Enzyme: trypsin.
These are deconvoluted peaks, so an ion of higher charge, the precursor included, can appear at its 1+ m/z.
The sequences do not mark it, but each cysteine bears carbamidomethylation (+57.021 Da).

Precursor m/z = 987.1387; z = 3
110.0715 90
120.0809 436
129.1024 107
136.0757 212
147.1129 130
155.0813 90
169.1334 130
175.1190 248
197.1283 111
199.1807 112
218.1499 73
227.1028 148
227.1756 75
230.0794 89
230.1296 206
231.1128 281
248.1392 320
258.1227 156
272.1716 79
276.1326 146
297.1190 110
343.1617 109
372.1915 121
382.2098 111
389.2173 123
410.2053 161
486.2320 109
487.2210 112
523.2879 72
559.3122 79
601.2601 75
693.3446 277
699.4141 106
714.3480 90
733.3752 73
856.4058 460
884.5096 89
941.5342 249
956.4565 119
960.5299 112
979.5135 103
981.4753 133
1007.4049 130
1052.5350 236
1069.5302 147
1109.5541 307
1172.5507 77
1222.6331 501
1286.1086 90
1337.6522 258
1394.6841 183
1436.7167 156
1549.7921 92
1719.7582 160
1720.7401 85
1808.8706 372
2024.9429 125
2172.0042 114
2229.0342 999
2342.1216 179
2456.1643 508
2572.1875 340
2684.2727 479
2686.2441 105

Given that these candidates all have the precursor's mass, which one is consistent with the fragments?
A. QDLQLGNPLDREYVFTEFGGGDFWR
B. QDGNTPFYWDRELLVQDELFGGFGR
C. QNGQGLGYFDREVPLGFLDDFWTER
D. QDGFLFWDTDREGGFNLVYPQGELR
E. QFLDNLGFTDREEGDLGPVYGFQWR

Option E, QFLDNLGFTDREEGDLGPVYGFQWR.

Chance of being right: 0.99
Identified fragments: immonium F (120.08); immonium Y (136.08); internal-GP (155.08); internal-PV-28 (169.13); y1 (175.12); internal-PV (197.13); a2 (248.14); b2-18 (258.12); b2 (276.13); internal-LDN (343.16); b3-17 (372.19); b3 (389.22); b4-18 (486.23); b4-17 (487.22); b5-17 (601.26); y5 (693.34); b6-17 (714.35); y6 (856.41); p-17^3 (981.48); y8 (1052.54); y9 (1109.55); y10 (1222.63); y22^2 (1286.11); y11 (1337.65); y12 (1394.68); b15-18 (1719.76); b15-17 (1720.74); y15 (1808.87); y17 (2024.94); y18 (2172.00); y19 (2229.03); y20 (2342.12); y21 (2456.16); y23 (2684.27)